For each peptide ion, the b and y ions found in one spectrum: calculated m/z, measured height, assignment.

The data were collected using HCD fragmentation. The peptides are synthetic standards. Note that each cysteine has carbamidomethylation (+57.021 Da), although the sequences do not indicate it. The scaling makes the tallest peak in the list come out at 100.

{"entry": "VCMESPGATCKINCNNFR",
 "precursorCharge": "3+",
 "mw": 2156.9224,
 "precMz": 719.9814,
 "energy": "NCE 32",
 "mz": [175.119, 260.106, 322.187, 391.147, 436.230, 520.189, 533.267, 550.273, 613.282, 663.806, 699.324, 710.304, 727.835, 776.361, 819.877, 824.347, 884.399, 933.380, 937.431, 949.919, 1029.934, 1065.526, 1225.557, 1326.604, 1397.641, 1454.663, 1551.715, 1638.748],
 "i": [10, 56, 3, 6, 3, 3, 3, 4, 5, 9, 7, 11, 11, 100, 45, 36, 19, 1, 25, 30, 6, 12, 14, 10, 2, 3, 6, 1],
 "ann": ["y1", "b2", "y2", "b3", "y3", "b4", "y8++", "y4", "y9++", "y10++", "y11++", "y5", "y12++", "y13++", "y14++", "y6", "y15++", "b9", "y7", "y16++", "y17++", "y8", "y9", "y10", "y11", "y12", "y13", "y14"]}

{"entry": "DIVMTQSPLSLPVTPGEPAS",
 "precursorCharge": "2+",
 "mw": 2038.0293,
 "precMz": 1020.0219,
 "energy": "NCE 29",
 "mz": [177.087, 229.118, 274.140, 328.187, 459.227, 557.257, 560.275, 658.304, 688.333, 757.373, 775.365, 854.425, 967.509, 985.502, 1054.542, 1072.534, 1185.618, 1264.678],
 "i": [3, 8, 96, 15, 6, 100, 5, 33, 3, 9, 23, 41, 8, 5, 6, 5, 10, 5],
 "ann": ["y2", "b2", "y3", "b3", "b4", "y6", "b5", "y7", "b6", "y8", "b7", "y9", "y10", "b9", "y11", "b10", "b11", "y13"]}

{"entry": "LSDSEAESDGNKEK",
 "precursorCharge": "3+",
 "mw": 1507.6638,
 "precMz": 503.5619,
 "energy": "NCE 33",
 "mz": [147.113, 201.123, 276.155, 288.161, 316.150, 389.190, 404.250, 453.712, 489.230, 518.293, 553.752, 575.315, 597.268, 603.262, 654.781, 690.342, 698.297, 777.374, 906.416, 977.453, 1106.496, 1193.528],
 "i": [8, 18, 6, 2, 3, 6, 4, 1, 13, 2, 10, 15, 34, 2, 48, 12, 100, 35, 22, 27, 5, 4],
 "ann": ["y1", "b2", "y2", "y5++", "b3", "y7++", "y3", "y8++", "y9++", "y4", "y10++", "y5", "y11++", "b6", "y12++", "y6", "y13++", "y7", "y8", "y9", "y10", "y11"]}

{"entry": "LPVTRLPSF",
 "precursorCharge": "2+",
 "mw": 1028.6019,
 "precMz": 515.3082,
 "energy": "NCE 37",
 "mz": [166.086, 211.144, 253.118, 284.184, 310.213, 340.726, 350.171, 411.260, 458.766, 463.255, 567.361, 619.356, 680.445, 720.404, 819.472, 864.530, 916.525],
 "i": [13, 12, 3, 6, 1, 1, 15, 1, 24, 3, 20, 7, 3, 100, 96, 1, 49],
 "ann": ["y1", "b2", "y2", "b5++", "b3", "b6++", "y3", "b4", "y8++", "y4", "b5", "y5", "b6", "y6", "y7", "b8", "y8"]}

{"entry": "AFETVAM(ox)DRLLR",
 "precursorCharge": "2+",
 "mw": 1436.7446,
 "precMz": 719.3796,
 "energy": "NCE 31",
 "mz": [175.119, 219.113, 288.203, 348.155, 401.287, 449.203, 495.282, 545.805, 548.271, 557.388, 610.327, 619.309, 632.324, 672.415, 881.371, 1037.472, 1150.556, 1219.646, 1263.640],
 "i": [100, 41, 5, 14, 18, 16, 4, 18, 8, 55, 3, 4, 5, 3, 6, 3, 3, 4, 12],
 "ann": ["y1", "b2", "y2", "b3", "y3", "b4", "y8++", "y9++", "b5", "y4", "y10++", "b6", "b11++", "y5", "b8", "b9", "b10", "y10", "b11"]}

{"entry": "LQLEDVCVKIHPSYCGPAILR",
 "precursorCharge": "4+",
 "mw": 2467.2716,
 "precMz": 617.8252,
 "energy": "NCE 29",
 "mz": [175.119, 242.150, 285.192, 288.203, 313.703, 355.234, 393.718, 401.287, 472.324, 475.250, 484.277, 507.269, 518.766, 567.292, 569.377, 590.976, 599.304, 623.999, 626.398, 635.822, 662.341, 666.326, 668.358, 692.364, 698.372, 705.356, 743.050, 756.411, 760.401, 785.736, 786.429, 805.945, 885.961, 935.495, 949.492, 993.008, 1036.524, 1057.530, 1133.577, 1270.636, 1383.720],
 "i": [5, 51, 6, 3, 1, 4, 2, 4, 4, 1, 1, 1, 1, 50, 11, 4, 1, 10, 17, 4, 12, 1, 3, 3, 2, 20, 100, 11, 1, 8, 22, 8, 20, 7, 11, 16, 6, 6, 13, 3, 1],
 "ann": ["y1", "b2", "y5++", "y2", "y6++", "b3", "y7++", "y3", "y4", "y8++", "b4", "b13+++", "y9++", "y10++", "y5", "y15+++", "b5", "y16+++", "y6", "y11++", "y17+++", "b17+++", "b11++", "y12++", "b6", "y18+++", "y19+++", "y13++", "b13++", "y20+++", "y7", "y14++", "y15++", "y16++", "y8", "y17++", "y9", "y18++", "y10", "y11", "y12"]}

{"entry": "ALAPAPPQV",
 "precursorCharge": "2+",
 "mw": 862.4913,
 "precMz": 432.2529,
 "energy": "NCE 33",
 "mz": [118.086, 185.128, 246.145, 256.166, 343.198, 353.218, 424.255, 440.250, 511.287, 521.308, 608.340, 679.377],
 "i": [15, 74, 3, 11, 22, 6, 18, 100, 3, 6, 3, 3],
 "ann": ["y1", "b2", "y2", "b3", "y3", "b4", "b5", "y4", "y5", "b6", "y6", "y7"]}

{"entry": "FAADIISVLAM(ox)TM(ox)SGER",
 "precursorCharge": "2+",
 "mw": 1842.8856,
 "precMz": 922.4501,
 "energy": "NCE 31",
 "mz": [175.119, 219.113, 290.150, 304.162, 361.183, 405.177, 448.215, 518.261, 595.250, 631.345, 696.298, 718.377, 817.445, 843.333, 914.371, 930.529, 1027.455, 1126.523, 1213.555, 1326.639, 1439.723],
 "i": [15, 47, 18, 2, 9, 100, 14, 71, 12, 19, 21, 7, 10, 29, 81, 2, 86, 27, 91, 53, 5],
 "ann": ["y1", "b2", "b3", "y2", "y3", "b4", "y4", "b5", "y5", "b6", "y6", "b7", "b8", "y7", "y8", "b9", "y9", "y10", "y11", "y12", "y13"]}

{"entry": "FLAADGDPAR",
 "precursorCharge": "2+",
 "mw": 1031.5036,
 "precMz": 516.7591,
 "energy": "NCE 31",
 "mz": [175.119, 261.160, 332.197, 343.209, 351.164, 386.683, 443.225, 458.236, 515.257, 630.284, 701.321, 772.358, 885.442],
 "i": [9, 47, 16, 46, 2, 1, 2, 4, 23, 25, 38, 100, 9],
 "ann": ["y1", "b2", "b3", "y3", "y7++", "y8++", "y9++", "y4", "y5", "y6", "y7", "y8", "y9"]}

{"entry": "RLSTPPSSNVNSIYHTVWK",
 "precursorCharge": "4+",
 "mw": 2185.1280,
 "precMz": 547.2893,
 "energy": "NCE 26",
 "mz": [147.113, 278.166, 326.692, 333.192, 417.219, 458.272, 533.308, 544.611, 574.298, 576.962, 577.302, 623.833, 670.367, 680.854, 724.370, 739.410, 767.886, 816.412, 826.442, 833.430, 946.515],
 "i": [8, 15, 5, 4, 5, 100, 4, 4, 16, 29, 30, 6, 5, 12, 20, 4, 20, 38, 3, 10, 3],
 "ann": ["y1", "b5++", "b6++", "y2", "y6++", "b4", "y4", "y14+++", "y9++", "y15+++", "b11++", "y10++", "y5", "y11++", "y12++", "b7", "y13++", "y14++", "b8", "y6", "y7"]}

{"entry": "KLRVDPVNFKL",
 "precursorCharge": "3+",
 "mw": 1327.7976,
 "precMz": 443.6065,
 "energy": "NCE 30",
 "mz": [132.102, 260.197, 306.695, 355.221, 359.218, 404.756, 407.265, 461.777, 521.308, 535.311, 544.317, 600.859, 612.383, 620.377, 709.436, 717.429, 808.504, 922.547],
 "i": [53, 45, 100, 14, 16, 16, 11, 37, 46, 16, 9, 29, 55, 8, 10, 58, 16, 32],
 "ann": ["y1", "y2", "b5++", "b6++", "y6++", "b7++", "y3", "b8++", "y4", "b9++", "y9++", "y10++", "b5", "y5", "b6", "y6", "b7", "b8"]}

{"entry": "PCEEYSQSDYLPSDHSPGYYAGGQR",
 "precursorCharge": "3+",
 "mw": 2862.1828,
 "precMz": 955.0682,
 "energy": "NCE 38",
 "mz": [175.119, 258.091, 387.133, 417.220, 488.258, 516.176, 651.321, 679.239, 746.334, 814.384, 871.406, 968.458, 1055.490, 1192.549, 1491.661],
 "i": [24, 42, 28, 10, 9, 29, 12, 9, 9, 6, 8, 100, 38, 36, 39],
 "ann": ["y1", "b2", "b3", "y4", "y5", "b4", "y6", "b5", "y14++", "y7", "y8", "y9", "y10", "y11", "y14"]}

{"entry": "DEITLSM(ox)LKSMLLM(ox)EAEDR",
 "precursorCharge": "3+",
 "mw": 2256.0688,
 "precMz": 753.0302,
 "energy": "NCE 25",
 "mz": [175.119, 245.077, 358.161, 383.655, 419.188, 440.197, 459.209, 490.226, 619.268, 659.325, 669.823, 726.365, 766.304, 799.883, 843.399, 879.388, 899.941, 950.465, 1007.007, 1378.696],
 "i": [15, 41, 16, 7, 3, 15, 15, 7, 12, 4, 5, 5, 25, 14, 60, 15, 34, 100, 53, 6],
 "ann": ["y1", "b2", "b3", "y6++", "y3", "y7++", "b4", "y4", "y5", "b6", "y11++", "y12++", "y6", "y13++", "y14++", "y7", "y15++", "y16++", "y17++", "b12"]}